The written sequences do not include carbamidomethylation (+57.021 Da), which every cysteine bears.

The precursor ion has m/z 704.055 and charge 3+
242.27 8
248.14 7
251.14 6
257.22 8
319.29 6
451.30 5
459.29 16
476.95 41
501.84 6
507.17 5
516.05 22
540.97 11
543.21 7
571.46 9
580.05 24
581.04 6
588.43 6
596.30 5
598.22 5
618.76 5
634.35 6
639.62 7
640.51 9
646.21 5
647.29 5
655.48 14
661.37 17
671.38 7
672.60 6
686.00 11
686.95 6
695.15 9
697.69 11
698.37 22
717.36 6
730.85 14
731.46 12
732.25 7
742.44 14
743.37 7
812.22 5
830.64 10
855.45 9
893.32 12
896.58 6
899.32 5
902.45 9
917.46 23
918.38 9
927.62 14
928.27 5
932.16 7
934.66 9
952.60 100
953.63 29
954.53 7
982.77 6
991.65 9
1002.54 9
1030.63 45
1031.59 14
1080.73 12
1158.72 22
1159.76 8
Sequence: KKGHHEAEIKPLAQSHATK
Probability: 65%
Other candidates: KKGHHEAELKPLAQSHATK - 30%
The I/L forms fit the peaks equally well.
Measured neutral mass: 2109.143 Da
Labelled peaks, taking the likeliest candidate:
| m/z | ion |
|---|---|
| 952.60 | y9 |
| 1030.63 | b9 |
| 476.95 | y9²⁺ |
| 953.63 | y9+i |
| 580.05 | b10²⁺ |
| 917.46 | b8 |
| 516.05 | b9²⁺ |
| 698.37 | prec-H2O³⁺ |
| 1158.72 | b10 |
| 459.29 | b8²⁺ |
| 927.62 | y17²⁺ |
| 1031.59 | b9+i |
| 742.44 | y7 |
| 655.48 | b18³⁺ or y18-H2O³⁺ |
| 1080.73 | y10 |
| 697.69 | y13²⁺ |
| 540.97 | y10²⁺ |
| 830.64 | y15²⁺ |
| 855.45 | y8 |
| 991.65 | y18²⁺ |
| 918.38 | b8+i |
| 1159.76 | b10+i |
| 257.22 | b2 |
| 932.16 | b17²⁺ |
| 671.38 | y6 |
| 743.37 | y7+i |
| 543.21 | y5 |
| 248.14 | y2 |
| 319.29 | y3 |
| 588.43 | b5 |
| 896.58 | b16²⁺ |
| 717.36 | b6 |
| 451.30 | b4 |

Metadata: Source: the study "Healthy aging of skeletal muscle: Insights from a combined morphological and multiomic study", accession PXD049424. Sample from Homo sapiens. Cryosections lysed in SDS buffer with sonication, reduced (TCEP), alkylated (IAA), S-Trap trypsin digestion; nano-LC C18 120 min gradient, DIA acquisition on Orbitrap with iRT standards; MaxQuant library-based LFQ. Recorded for this sample: material: skeletal muscle biopsy; clinical group: healthy (no neuromuscular disorder); extract: whole tissue protein lysate, tryptic digest. Proteolytic enzyme: trypsin. The mass spectrometer used was Orbitrap Fusion Lumos, with HCD as the fragmentation method. Fragment m/z values are accurate only to about 0.5.